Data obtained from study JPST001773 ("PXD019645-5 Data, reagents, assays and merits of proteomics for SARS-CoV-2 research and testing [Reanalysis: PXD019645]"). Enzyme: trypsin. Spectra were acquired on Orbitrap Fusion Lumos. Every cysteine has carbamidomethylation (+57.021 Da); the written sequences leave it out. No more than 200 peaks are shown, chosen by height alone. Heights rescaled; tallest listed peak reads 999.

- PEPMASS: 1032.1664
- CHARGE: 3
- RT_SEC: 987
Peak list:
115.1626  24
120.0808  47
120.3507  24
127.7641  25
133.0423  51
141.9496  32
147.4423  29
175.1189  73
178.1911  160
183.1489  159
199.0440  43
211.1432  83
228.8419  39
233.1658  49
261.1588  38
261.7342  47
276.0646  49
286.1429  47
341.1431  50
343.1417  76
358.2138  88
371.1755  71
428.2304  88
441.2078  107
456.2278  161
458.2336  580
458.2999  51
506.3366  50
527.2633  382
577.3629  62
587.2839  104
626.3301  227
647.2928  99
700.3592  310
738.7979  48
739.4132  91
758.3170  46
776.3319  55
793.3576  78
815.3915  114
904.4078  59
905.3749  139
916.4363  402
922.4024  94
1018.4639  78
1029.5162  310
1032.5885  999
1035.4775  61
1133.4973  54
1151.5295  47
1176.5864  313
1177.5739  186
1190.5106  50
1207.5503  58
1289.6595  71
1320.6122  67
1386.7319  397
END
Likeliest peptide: QHNGNLEEIDGLLDCPIFLTDLEPGER [99%]
PTMs: only the fixed ones; Elemental formula: C133H208N36O47S; Monoisotopic mass: 3093.4713 Da; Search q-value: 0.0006; Measured neutral mass: 3093.477 Da
What each peak is: y1 +R 175.1189, y4 +PGE 458.2336, y5 +E 587.2839, y6 +L 700.3592, y7 +D 815.3915, y8 +T 916.4363, y9 +L 1029.5162, y10 +F 1176.5864, y11 +I 1289.6595, y12 +P 1386.7319, b7 793.3576, b8 +E 922.4024, b9 +I 1035.4775, b11 +DG 1207.5503, b12 +L 1320.6122, y4-17 441.2078, b6-17 647.2928, b7-17 776.3319, b8-18 904.4078, b8-17 905.3749, b9-17 1018.4639, b10-17 1133.4973, b11-17 1190.5106, internal-PI-28 183.1489, internal-PI 211.1432, internal-IF-28 233.1658, internal-IF 261.1588, internal-DC 276.0646, internal-PIF 358.2138, internal-CPI 371.1755, imm F 120.0808, imm C(cam) 133.0423